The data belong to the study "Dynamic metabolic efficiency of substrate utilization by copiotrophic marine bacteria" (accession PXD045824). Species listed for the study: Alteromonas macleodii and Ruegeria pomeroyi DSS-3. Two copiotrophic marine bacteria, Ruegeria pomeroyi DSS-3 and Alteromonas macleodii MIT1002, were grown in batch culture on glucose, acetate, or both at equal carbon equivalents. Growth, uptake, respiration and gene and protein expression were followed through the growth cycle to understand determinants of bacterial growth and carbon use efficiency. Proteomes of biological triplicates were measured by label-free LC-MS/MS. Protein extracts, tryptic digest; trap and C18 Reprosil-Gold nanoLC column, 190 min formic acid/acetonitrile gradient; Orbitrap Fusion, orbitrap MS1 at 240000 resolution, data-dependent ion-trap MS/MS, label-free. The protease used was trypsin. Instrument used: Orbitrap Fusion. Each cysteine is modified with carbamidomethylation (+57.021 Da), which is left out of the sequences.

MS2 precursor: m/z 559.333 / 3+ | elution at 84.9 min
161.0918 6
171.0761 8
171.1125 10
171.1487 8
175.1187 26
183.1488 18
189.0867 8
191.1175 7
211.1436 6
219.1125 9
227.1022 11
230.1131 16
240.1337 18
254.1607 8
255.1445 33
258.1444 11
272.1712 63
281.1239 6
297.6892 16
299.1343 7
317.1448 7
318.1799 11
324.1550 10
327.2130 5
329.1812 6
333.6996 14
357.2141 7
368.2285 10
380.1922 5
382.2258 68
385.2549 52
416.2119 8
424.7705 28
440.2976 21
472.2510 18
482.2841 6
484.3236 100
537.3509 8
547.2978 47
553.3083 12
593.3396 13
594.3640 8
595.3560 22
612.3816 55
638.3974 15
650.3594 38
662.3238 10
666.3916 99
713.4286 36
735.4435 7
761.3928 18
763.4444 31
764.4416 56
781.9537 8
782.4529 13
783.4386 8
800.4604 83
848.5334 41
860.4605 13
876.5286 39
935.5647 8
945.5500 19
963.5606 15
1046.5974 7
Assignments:
175.1187 y1 +R
272.1712 y2 +P
385.2549 y3 +I
484.3236 y4 +V
612.3816 y5 +Q
713.4286 y6 +T
357.2141 y6++
800.4604 y7 +S
781.9537 y14++
171.1125 b2 +LG
440.2976 b4 +LR
537.3509 b5 +P
666.3916 b6 +E
333.6996 b6++
763.4444 b7 +P
382.2258 b7++
876.5286 b8 +I
963.5606 b9 +S
482.2841 b9++
254.1607 y2-H2O
255.1445 y2-NH3
368.2285 y3-NH3
595.3560 y5-NH3
782.4529 y7-H2O
783.4386 y7-NH3
945.5500 b9-H2O
1046.5974 b10-H2O
638.3974 a6
848.5334 a8
935.5647 a9
161.0918 int ST-CO
171.0761 int ST-H2O
183.1488 int PI-CO
189.0867 int ST
211.1436 int PI
227.1022 int PE
230.1131 int TQ
299.1343 int STQ-H2O
317.1448 int STQ
324.1550 int PEP
327.2130 int GLR
329.1812 int TQV
416.2119 int STQV
Candidates, best first:
#1 LGLRPEPISTQVIPR - 99%
Modified residues: none | Molecular formula: C75H130N22O21 | Calculated monoisotopic mass: 1674.9781 Da | Share of listed intensity explained: 74% | Backbone bonds with an ion: 13 of 14 | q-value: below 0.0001
Likely also present: ASVVVDPFGAR, charge 2, m/z 559.30; its peaks: b3 258.1444, y5 547.2978, y6 662.3238, y7 761.3928, y8 860.4605